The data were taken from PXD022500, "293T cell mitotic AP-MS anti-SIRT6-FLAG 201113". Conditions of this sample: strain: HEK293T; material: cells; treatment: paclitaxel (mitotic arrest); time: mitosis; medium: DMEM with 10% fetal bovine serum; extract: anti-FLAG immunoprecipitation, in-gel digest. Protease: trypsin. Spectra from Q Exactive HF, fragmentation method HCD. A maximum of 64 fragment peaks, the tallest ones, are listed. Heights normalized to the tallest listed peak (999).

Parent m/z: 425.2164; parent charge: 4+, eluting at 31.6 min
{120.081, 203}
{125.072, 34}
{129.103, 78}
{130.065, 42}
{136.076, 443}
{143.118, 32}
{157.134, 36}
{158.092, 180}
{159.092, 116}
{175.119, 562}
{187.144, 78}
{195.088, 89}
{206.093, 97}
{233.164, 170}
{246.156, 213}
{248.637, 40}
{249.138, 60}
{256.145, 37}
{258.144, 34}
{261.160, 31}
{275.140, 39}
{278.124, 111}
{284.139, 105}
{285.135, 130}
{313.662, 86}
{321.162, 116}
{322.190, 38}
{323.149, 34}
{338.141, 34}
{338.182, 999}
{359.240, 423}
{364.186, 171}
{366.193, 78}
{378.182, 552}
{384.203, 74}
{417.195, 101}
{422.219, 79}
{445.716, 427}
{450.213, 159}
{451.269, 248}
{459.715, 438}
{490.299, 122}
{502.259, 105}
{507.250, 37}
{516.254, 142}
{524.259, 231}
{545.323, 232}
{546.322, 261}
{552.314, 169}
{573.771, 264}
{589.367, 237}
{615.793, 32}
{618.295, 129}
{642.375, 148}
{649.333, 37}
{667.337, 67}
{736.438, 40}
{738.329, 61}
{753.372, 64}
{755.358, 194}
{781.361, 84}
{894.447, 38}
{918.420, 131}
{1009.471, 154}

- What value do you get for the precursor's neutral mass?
  Result 1696.836 Da; calc: (m/z − 1.00728) × 4.

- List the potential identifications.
  HGFRQEYLDTLYR
P(correct): 99%

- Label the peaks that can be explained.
  338.182 (y2), 175.119 (y1), 378.182 (b6^2+), 136.076 (Y immonium), 459.715 (b7^2+), 573.771 (b9^2+), 451.269 (y3), 120.081 (F immonium), 755.358 (b6), 158.092 (y1-NH3), 552.314 (y4), 516.254 (b8^2+), 918.420 (b7), 195.088 (b2), 313.662 (b5^2+), 667.337 (y5), 738.329 (b6-NH3), 649.333 (y5-H2O), 507.250 (b8-H2O^2+)

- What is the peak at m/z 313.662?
  The annotation at m/z 313.662 is b5^2+, which stands for the first 5 residues (HGFRQ), charge 2+.

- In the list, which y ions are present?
  y1, y2, y3, y4 and y5.

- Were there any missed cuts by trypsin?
  The number of missed sites is 1: after R4.

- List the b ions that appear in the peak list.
  b2, b5, b6, b7, b8 and b9.